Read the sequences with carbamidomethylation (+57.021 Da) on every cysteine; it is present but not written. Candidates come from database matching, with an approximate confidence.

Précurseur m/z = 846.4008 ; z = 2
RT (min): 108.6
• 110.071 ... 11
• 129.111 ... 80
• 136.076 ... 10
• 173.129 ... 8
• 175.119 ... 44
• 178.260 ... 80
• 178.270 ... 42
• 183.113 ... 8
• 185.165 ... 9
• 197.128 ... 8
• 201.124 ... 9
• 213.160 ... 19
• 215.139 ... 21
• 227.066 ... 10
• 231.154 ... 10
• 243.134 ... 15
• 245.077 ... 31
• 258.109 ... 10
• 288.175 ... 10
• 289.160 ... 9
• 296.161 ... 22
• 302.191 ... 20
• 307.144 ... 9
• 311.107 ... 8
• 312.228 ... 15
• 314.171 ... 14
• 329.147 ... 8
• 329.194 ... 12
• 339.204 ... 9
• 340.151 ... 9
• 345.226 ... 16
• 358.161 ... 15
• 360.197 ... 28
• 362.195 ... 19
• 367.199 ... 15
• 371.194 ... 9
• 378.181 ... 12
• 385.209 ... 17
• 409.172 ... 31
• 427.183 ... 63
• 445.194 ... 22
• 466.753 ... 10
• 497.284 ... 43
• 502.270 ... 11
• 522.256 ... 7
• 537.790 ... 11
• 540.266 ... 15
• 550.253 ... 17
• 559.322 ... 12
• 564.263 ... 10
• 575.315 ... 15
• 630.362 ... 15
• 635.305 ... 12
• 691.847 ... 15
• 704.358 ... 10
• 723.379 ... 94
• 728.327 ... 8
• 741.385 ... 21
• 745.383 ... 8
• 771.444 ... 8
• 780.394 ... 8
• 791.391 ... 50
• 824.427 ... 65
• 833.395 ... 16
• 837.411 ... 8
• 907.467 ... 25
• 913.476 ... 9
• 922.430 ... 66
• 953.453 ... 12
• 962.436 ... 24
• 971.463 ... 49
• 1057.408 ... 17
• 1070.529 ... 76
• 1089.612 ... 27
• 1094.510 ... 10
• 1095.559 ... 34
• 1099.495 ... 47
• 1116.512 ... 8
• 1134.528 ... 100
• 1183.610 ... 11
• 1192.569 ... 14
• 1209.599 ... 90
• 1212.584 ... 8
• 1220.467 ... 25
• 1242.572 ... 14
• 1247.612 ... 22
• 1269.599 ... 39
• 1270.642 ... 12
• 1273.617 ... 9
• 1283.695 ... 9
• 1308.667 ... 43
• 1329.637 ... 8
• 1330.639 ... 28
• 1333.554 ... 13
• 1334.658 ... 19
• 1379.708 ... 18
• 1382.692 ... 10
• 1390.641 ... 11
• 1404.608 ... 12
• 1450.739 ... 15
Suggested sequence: EDLSIYM[Oxidation]TPEPAGPR, very strong, 99%
Mods: oxidation on M7
Chemical formula: C73H114N18O26S
Theoretical neutral mass: 1690.7872 Da
Precursor mass error: -0.1 ppm
Species: Rhizobium etli
Order taken from the database: E1-D2, P9-E10, P11-A12, G13-P14
Labelled peaks:
1134.53,y10
723.38,y7
1070.53,y10-CH4SO
824.43,y8
427.18,b4-H2O
971.46,y9
175.12,y1
497.28,y5
245.08,b2
907.47,y9-CH4SO
1247.61,y11
445.19,b4
362.20,y7(2+)
358.16,b3
540.27,b5-H2O
1270.64,y12-CH4SO
953.45,y9-H2O
329.19,y3
1183.61,y11-CH4SO
227.07,b2-H2O
136.08,immonium Y
340.15,b3-H2O
1116.51,y10-H2O

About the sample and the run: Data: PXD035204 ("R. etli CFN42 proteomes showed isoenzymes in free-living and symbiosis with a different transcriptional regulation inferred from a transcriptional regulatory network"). The biological source of the sample is Rhizobium etli CFN 42. Sample conditions: strain: CFN42; material: free-living cells; setting: free-living culture; time: 6 h growth; medium: minimal medium with ammonium chloride and succinate. Enzymatic digestion was performed using trypsin. Setup: LTQ, HCD.